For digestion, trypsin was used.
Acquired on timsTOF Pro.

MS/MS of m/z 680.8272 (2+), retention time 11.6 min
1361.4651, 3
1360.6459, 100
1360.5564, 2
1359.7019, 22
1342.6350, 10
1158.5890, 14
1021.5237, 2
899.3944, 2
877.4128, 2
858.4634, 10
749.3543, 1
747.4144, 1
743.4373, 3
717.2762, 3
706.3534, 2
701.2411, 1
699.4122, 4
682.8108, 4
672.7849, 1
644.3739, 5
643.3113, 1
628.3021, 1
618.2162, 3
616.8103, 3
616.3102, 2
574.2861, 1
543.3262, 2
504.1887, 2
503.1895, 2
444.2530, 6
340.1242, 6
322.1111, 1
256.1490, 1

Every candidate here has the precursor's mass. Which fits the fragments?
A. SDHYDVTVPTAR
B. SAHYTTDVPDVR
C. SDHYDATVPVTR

Pick A, SDHYDVTVPTAR.

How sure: 99%
Matched peaks: 322.1111: b_3-H2O | 340.1242: b_3 | 444.2530: y_4 | 503.1895: b_4 | 543.3262: y_5 | 618.2162: b_5 | 628.3021: y_11-H2O++ | 644.3739: y_6 | 717.2762: b_6 | 743.4373: y_7 | 858.4634: y_8 | 899.3944: b_8-H2O | 1021.5237: y_9 | 1158.5890: y_10 | 1360.6459: precursor